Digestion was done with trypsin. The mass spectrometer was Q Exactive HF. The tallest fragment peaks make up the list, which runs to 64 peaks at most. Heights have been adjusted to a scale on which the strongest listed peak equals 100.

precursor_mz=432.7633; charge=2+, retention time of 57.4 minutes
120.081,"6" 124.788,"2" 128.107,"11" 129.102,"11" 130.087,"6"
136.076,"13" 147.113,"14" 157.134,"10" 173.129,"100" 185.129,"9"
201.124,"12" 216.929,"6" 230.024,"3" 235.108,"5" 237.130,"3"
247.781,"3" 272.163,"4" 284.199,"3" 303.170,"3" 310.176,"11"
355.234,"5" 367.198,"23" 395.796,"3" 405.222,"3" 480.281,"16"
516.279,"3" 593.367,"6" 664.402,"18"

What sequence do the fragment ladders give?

The neutral mass of the precursor (m/z 432.7633, 2+) is 863.512 Da.

y series, reading in from the C-terminus, initial value water plus a proton (19.018):
y1 147.113: +128.095 = K
y2 310.176: +163.063 = Y
y3 367.198: +57.022 = G
y4 480.281: +113.083 = L/I
y5 593.367: +113.086 = L/I
y6 664.402: +71.035 = A
Delta mass, final y ion to intact peptide (MH+): 200.12 = a gap consistent with L/I + S, or T + V

The b ions, taken from the N-terminus, build up from a proton (1.007):
b2 201.124: +200.117 = a gap consistent with L/I + S, or T + V
b3 272.163: +71.039 = A

What the steps support is <gap 200.117>ALLGYK; they leave the rest open. Each L may be isoleucine.

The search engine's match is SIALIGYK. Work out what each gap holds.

SI accounts for the 200.117 gap (calc. 200.116).
Total: 863.512 Da calculated, 863.512 Da from the precursor.

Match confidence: secure
Assignments:
129.102: y1-H2O
130.087: y1-NH3
136.076: immonium Y
147.113: y1
157.134: IA-CO internal
173.129: a2
185.129: IA internal
201.124: b2
272.163: b3
284.199: LIG internal
310.176: y2
355.234: ALIG internal
367.198: y3
480.281: y4
593.367: y5
664.402: y6